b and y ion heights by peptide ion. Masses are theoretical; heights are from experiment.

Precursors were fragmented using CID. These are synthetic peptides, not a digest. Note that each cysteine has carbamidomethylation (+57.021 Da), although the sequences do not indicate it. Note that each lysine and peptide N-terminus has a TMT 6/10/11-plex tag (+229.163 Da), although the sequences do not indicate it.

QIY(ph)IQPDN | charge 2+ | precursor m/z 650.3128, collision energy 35
1) 955.4852/100 [b5]
2) 345.1405/50 [y3]
3) 248.0877/9 [y2]
4) 827.4266/9 [b4]
5) 586.2831/7 [y5]
6) 473.1991/6 [y4]
7) 829.3128/4 [y6]
8) 714.3425/3 [b3]
9) 471.3128/2 [b2]
10) 1052.5380/1 [b6]
11) 1167.5648/1 [b7]

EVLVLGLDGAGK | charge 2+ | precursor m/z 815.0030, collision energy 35
1) 561.3558/100 [y4]
2) 1068.6503/62 [b8]
3) 783.5178/55 [b5]
4) 670.4337/50 [b4]
5) 676.3827/42 [y5]
6) 846.4882/41 [y7]
7) 959.5723/33 [y8]
8) 571.3653/32 [b3]
9) 953.6233/25 [b7]
10) 840.5392/23 [b6]
11) 458.2812/16 [b2]
12) 1058.6407/15 [y9]
13) 359.2128/13 [b1]
14) 1171.7247/11 [y10]
15) 376.2757/9 [y1]
16) 789.4668/9 [y6]
17) 433.2972/7 [y2]
18) 1270.7932/6 [y11]
19) 504.3343/5 [y3]
20) 1196.7089/5 [b10]
21) 1125.6716/3 [b9]
22) 586.3660/2 [y10²⁺]
23) 1253.7302/2 [b11]

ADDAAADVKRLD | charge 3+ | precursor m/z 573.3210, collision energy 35
1) 430.2818/100 [y5²⁺]
2) 594.3509/61 [y9²⁺]
3) 859.5563/37 [y5]
4) 531.2612/30 [b3]
5) 651.8644/18 [y10²⁺]
6) 744.3726/9 [b6]
7) 416.2343/8 [b2]
8) 558.8323/7 [y8²⁺]
9) 673.3354/7 [b5]
10) 487.7953/6 [y6²⁺]
11) 602.2983/6 [b4]
12) 658.3665/6 [b9²⁺]
13) 709.3779/5 [y11²⁺]
14) 523.3138/4 [y7²⁺]
15) 301.2073/2 [b1]
16) 380.7476/2 [y4²⁺]
17) 736.4171/2 [b10²⁺]

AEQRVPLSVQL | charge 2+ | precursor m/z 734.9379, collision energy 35
1) 669.3906/100 [b10²⁺]
2) 605.3613/23 [b9²⁺]
3) 555.8271/15 [b8²⁺]
4) 1039.6259/14 [y9]
5) 430.2499/12 [b2]
6) 656.3978/12 [y6]
7) 714.4096/11 [b4]
8) 813.4780/11 [b5]
9) 1209.7153/10 [b9]
10) 512.3110/7 [b7²⁺]
11) 301.2073/5 [b1]
12) 1023.6149/5 [b7]
13) 1110.6469/4 [b8]
14) 1168.6685/4 [y10]
15) 558.3085/3 [b3]
16) 911.5673/3 [y8]
17) 260.1605/2 [y2]
18) 407.2426/2 [b5²⁺]
19) 455.7690/2 [b6²⁺]
20) 559.3450/2 [y5]
21) 584.8379/2 [y10²⁺]
22) 755.4662/2 [y7]
23) 446.2609/1 [y4]

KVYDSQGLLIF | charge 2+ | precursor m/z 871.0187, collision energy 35
1) 731.9371/100 [b9²⁺]
2) 788.4792/58 [b10²⁺]
3) 675.3951/43 [b8²⁺]
4) 618.8531/13 [b7²⁺]
5) 964.5868/7 [b4]
6) 590.3423/3 [b6²⁺]
7) 1179.6774/2 [b6]
8) 1349.7830/2 [b8]
9) 587.4281/1 [b1]
10) 777.4505/1 [y7]
11) 1462.8669/1 [b9]

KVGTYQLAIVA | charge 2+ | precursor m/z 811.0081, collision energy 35
1) 716.9500/100 [b9²⁺]
2) 660.4080/98 [b8²⁺]
3) 766.4843/64 [b10²⁺]
4) 624.8895/27 [b7²⁺]
5) 568.3474/13 [b6²⁺]
6) 1319.8087/2 [b8]
7) 587.4281/1 [b1]
8) 1007.6290/1 [b5]
9) 1135.6876/1 [b6]

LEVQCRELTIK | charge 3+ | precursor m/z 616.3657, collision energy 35
1) 688.4001/100 [y9²⁺]
2) 376.2757/66 [y1]
3) 752.9214/64 [y10²⁺]
4) 590.4075/55 [y3]
5) 472.2969/49 [b2]
6) 508.2814/45 [b6²⁺]
7) 489.3598/43 [y2]
8) 699.4238/38 [b4]
9) 572.8027/36 [b7²⁺]
10) 703.4915/36 [y4]
11) 832.5341/36 [y5]
12) 736.4106/32 [b10²⁺]
13) 571.3653/28 [b3]
14) 679.8686/19 [b9²⁺]
15) 343.2543/15 [b1]
16) 859.4545/13 [b5]
17) 494.8213/11 [y6²⁺]
18) 574.8366/11 [y7²⁺]
19) 638.8658/11 [y8²⁺]
20) 629.3448/9 [b8²⁺]
21) 188.6415/2 [y1²⁺]
22) 1358.7300/2 [b9]

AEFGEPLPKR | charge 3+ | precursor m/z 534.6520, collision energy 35
1) 420.2869/100 [y5²⁺]
2) 763.3824/36 [b5]
3) 714.4186/7 [b9²⁺]
4) 586.8531/6 [y8²⁺]
5) 430.2499/5 [b2]
6) 634.3398/4 [b4]
7) 315.2184/3 [y3²⁺]
8) 513.3189/3 [y7²⁺]
9) 629.4296/3 [y3]
10) 577.3184/2 [b3]
11) 651.3744/2 [y9²⁺]
12) 175.1190/1 [y1]
13) 301.2073/1 [b1]
14) 484.8082/1 [y6²⁺]
15) 839.5665/1 [y5]
16) 973.5192/1 [b7]

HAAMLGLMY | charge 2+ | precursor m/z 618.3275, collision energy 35
1) 462.2704/100 [b7²⁺]
2) 405.7283/63 [b6²⁺]
3) 527.7906/47 [b8²⁺]
4) 923.5334/30 [b7]
5) 810.4493/13 [b6]
6) 313.1216/12 [y2]
7) 753.4279/10 [b5]
8) 640.3438/7 [b4]
9) 509.3033/4 [b3]
10) 596.3112/4 [y5]
11) 377.2176/3 [b5²⁺]
12) 320.6756/2 [b4²⁺]
13) 483.2272/2 [y4]
14) 727.3517/1 [y6]
15) 1054.5739/1 [b8]